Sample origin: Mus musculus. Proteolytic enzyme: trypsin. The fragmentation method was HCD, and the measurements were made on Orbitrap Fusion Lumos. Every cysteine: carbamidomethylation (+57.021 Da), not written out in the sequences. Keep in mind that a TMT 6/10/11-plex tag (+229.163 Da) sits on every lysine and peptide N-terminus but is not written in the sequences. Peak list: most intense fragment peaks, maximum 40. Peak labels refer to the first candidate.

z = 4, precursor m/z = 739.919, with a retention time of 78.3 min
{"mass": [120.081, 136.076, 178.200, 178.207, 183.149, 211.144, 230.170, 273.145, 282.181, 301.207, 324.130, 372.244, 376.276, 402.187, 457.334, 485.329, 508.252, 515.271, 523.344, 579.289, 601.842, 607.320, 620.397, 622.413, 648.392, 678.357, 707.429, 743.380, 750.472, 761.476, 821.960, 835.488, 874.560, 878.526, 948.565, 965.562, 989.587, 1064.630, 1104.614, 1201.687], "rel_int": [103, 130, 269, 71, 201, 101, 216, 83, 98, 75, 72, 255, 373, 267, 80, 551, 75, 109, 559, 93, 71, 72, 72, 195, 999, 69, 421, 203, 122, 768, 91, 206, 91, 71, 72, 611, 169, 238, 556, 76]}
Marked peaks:
m/z 376.28: y1
m/z 523.34: y2
m/z 622.41: y3
m/z 750.47: y4
m/z 878.53: y5
m/z 965.56: y6
m/z 1064.63: y7
m/z 821.96: y13++
m/z 301.21: b1
m/z 372.24: b2
m/z 485.33: b3
m/z 648.39: b4
m/z 761.48: b5
m/z 874.56: b6
m/z 989.59: b7
m/z 1104.61: b8
m/z 457.33: a3
m/z 620.40: a4
m/z 183.15: int PL-CO
m/z 211.14: int PL
m/z 282.18: int PLA
m/z 324.13: int DAH
m/z 120.08: immonium F
m/z 136.08: immonium Y
m/z 230.17: cleaved tag
Candidates:
  AAIYLLDDPLAALDAHVSQQVFK - near certain, 99%
PTMs: only the fixed ones; Chemical formula: C131[13C]8H220N30[15N]2O38